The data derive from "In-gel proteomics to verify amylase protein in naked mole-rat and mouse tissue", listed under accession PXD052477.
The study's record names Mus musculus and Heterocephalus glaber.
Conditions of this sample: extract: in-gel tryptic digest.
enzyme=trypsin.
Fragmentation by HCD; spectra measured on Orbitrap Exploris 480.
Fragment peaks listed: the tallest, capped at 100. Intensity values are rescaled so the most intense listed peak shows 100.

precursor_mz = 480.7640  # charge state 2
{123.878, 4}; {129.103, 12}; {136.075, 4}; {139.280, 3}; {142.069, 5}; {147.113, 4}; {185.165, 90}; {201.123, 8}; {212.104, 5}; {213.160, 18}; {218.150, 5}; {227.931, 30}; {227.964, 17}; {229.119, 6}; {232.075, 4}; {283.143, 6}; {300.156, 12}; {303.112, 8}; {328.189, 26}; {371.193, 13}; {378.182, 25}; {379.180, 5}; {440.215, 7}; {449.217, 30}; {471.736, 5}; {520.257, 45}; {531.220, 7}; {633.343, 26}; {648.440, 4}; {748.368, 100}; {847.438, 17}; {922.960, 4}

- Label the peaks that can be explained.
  {"y1 +K": 147.113, "y2 +A": 218.150, "y3 +C(cam)": 378.182, "y4 +A": 449.217, "y5 +A": 520.257, "y6 +I": 633.343, "y7 +D": 748.368, "y8 +V": 847.438, "b2 +LV": 213.160, "b3 +D": 328.189, "y1-18": 129.103, "y2-17": 201.123, "a2": 185.165, "internal DI": 229.119, "internal AC(cam)": 232.075, "internal DIA": 300.156, "internal AAC(cam)": 303.112, "internal DIAA": 371.193}

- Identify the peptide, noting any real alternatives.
  LVDIAAC(cam)AK
Certainty: 99%